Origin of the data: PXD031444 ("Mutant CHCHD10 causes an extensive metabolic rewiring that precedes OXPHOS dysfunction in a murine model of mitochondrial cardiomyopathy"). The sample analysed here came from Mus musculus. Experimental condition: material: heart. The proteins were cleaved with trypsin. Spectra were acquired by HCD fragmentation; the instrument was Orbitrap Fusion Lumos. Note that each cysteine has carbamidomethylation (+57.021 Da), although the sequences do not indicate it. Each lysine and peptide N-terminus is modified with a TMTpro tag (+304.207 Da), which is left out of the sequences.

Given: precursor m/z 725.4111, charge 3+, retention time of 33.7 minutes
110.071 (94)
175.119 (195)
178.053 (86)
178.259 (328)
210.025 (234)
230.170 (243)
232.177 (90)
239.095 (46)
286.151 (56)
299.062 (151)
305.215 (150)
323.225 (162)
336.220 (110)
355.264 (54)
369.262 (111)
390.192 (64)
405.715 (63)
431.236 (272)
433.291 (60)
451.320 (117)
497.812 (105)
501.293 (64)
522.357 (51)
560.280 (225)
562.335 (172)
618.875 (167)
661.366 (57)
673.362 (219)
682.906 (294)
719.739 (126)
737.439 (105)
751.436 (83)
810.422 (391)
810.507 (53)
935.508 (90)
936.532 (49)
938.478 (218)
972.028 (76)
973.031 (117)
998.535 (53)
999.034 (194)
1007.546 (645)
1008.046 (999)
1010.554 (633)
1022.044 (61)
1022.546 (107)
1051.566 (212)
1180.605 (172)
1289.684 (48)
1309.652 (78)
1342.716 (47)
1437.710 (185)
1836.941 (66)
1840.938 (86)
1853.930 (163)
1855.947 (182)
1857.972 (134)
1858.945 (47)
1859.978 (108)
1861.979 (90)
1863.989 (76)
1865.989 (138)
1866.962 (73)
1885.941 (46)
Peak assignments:
175.119 → y1
431.236 → y3
560.280 → y4
673.362 → y5
810.422 → y6
405.715 → y6²⁺
938.478 → y7
1051.566 → y8
1180.605 → y9
1309.652 → y10
1437.710 → y11
369.262 → b1²⁺
433.291 → b2²⁺
497.812 → b3²⁺
562.335 → b4²⁺
618.875 → b5²⁺
682.906 → b6²⁺
751.436 → b7²⁺
936.532 → b10²⁺
286.151 → y2-NH3
719.739 → precursor-NH3³⁺
110.071 → H immonium
305.215 → cleaved tag
First choice: KQEELQHLEQQR
Confidence in the match: very high
Chemical formula: C81[13C]14H158N24[15N]4O29
Theoretical neutral mass: 2173.2101 Da
Precursor error: +0.6 ppm
Explained intensity: 37%
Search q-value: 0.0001
Source protein: Plectin (Plec, Q9QXS1)
Protein positions: 2714-2725
Organism: Mus musculus
Measured neutral mass: 2173.211 Da